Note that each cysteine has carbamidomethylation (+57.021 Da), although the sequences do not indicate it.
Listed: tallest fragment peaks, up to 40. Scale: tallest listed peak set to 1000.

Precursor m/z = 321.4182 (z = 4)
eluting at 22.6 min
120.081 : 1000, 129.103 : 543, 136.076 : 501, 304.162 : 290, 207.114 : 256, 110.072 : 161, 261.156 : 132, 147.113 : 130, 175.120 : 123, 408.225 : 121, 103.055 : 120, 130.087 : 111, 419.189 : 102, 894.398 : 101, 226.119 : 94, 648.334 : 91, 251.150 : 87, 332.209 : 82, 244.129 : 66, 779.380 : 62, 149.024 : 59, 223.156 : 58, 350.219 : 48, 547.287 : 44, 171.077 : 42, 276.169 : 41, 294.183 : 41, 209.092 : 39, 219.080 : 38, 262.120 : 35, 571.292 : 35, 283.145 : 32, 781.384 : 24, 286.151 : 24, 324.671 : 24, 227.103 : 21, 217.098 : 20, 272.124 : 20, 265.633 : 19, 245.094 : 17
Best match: FIKDMTKDER
Estimated probability: 0.99
PTMs: none | Chemical formula: C55H91N15O18S | Precursor mass error: +3.9 ppm | Explained intensity: 40% | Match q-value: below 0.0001 | Precursor neutral mass: 1281.644 Da | Order taken from the database: F1-K3
Marked peaks:
| m/z | ion |
|---|---|
| 120.081 | F immonium |
| 175.120 | y1 |
| 244.129 | b4-NH3 2+ |
| 265.633 | y4-NH3 2+ |
| 286.151 | y2-H2O |
| 304.162 | y2 |
| 324.671 | y5 2+ |
| 419.189 | y3 |
| 547.287 | y4 |
| 648.334 | y5 |
| 779.380 | y6 |
| 894.398 | y7 |

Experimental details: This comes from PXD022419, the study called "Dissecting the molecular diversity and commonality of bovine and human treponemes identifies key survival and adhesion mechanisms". Recorded for this sample: material: cell pellet. The peptides result from digestion with trypsin. Acquisition was done on Q Exactive.